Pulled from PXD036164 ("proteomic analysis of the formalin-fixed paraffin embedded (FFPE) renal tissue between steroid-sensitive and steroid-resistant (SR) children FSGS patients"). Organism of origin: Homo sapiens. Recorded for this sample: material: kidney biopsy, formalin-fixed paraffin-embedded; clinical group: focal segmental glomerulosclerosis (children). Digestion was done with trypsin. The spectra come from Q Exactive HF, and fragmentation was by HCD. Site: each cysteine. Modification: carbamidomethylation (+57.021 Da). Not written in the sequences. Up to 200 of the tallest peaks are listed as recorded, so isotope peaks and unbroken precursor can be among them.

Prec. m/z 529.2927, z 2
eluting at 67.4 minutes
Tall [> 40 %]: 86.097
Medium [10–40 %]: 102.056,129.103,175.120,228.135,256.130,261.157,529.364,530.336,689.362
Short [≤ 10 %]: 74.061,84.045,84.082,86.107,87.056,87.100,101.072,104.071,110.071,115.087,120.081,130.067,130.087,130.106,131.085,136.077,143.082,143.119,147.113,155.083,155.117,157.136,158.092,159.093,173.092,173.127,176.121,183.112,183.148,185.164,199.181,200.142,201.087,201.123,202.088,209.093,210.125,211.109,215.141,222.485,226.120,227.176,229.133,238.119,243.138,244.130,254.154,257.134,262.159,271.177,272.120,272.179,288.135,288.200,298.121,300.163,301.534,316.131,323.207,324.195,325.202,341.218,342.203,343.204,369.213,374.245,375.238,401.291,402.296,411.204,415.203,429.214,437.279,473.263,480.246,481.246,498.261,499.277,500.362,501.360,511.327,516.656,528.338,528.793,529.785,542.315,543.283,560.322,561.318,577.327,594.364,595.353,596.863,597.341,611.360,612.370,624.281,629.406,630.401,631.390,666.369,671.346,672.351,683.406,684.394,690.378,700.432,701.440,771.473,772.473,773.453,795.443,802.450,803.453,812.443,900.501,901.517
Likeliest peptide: (fo)-NLIEWLNK, strong
Modified residues: formylation on the N-terminus | Precursor mass error: +9.9 ppm | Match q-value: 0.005 | Source protein: Carboxymethylenebutenolidase homolog (CMBL, Q96DG6) | Location: 236-243 | Organism: Homo sapiens
Annotated peaks: 147.113 y(1) +K, 261.157 y(2) +N, 374.245 y(3) +L, 560.322 y(4) +W, 689.362 y(5) +E, 802.450 y(6) +I, 256.130 b(2) +(fo)-NL, 369.213 b(3) +I, 498.261 b(4) +E, 129.103 y(1)-18, 130.087 y(1)-17, 244.130 y(2)-17, 542.315 y(4)-18, 671.346 y(5)-18, 238.119 b(2)-18, 480.246 b(4)-18, 228.135 a(2), 341.218 a(3), 199.181 internal LI-28, 227.176 internal LI, 288.135 internal EW-28, 298.121 internal EW-18, 316.131 internal EW, 411.204 internal IEW-18, 429.214 internal IEW, 84.045 immonium E-18, 84.082 immonium K-17, 86.097 immonium L/I, 87.056 immonium N, 102.056 immonium E, 159.093 immonium W, 87.100 immonium L/I isotope, 130.106 y(1)-18 isotope, 257.134 b(2) isotope, 262.159 y(2) isotope, 672.351 y(5)-18 isotope, 803.453 y(6) isotope